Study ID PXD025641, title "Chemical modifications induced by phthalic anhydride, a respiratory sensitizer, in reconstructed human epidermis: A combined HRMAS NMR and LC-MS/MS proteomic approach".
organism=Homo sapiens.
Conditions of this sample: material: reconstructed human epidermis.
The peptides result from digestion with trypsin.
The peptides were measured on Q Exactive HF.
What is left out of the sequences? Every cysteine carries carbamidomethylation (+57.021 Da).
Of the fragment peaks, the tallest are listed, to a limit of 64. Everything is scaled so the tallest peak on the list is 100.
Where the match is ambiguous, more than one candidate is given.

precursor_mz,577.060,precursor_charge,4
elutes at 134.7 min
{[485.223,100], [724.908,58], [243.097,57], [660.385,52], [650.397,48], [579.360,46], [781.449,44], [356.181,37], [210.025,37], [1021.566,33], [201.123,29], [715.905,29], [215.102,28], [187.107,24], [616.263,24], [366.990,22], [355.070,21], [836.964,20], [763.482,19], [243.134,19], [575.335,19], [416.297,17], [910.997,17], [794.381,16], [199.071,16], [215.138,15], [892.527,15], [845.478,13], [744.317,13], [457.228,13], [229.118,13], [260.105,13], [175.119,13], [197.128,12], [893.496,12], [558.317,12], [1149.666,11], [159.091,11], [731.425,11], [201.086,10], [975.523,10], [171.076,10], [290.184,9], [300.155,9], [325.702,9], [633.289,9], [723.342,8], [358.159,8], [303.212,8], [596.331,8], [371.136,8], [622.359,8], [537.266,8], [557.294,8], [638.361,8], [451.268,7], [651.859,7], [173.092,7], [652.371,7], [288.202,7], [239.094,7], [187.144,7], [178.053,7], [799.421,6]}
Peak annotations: 201.123 int. DL-CO; 215.102 a(2); 215.138 int. LE-CO; 229.118 int. DL; 243.097 b(2); 243.134 int. LE; 260.105 int. MQ; 290.184 y(4)^2+; 300.155 int. IEG; 303.212 y(2); 325.702 y(5)^2+; 356.181 b(3); 358.159 int. DLE; 416.297 y(3); 457.228 a(4); 485.223 b(4); 575.335 y(9)^2+; 579.360 y(4); 616.263 b(5); 650.397 y(5); 660.385 y(11)^2+; 715.905 y(12)-H2O^2+; 724.908 y(12)^2+; 744.317 b(6); 763.482 y(6); 781.449 y(13)^2+; 836.964 y(14)-NH3^2+; 845.478 y(14)^2+; 892.527 y(7); 910.997 y(15)^2+; 975.523 y(16)^2+; 1021.566 y(8); 1149.666 y(9)
Best hit: [+26.0157]-TDLEMQIEGLKEELAYLRK 85%
Calculated monoisotopic mass: 2304.2035 Da | Cleavages seen: 15 of 18 | Protein match: Keratin, type I cytoskeletal 16 (KRT16, P08779) | Protein positions: 235-253 | Protein's organism: Homo sapiens | Residues the ladder does not order: T1-D2, G9-L10, R18-K19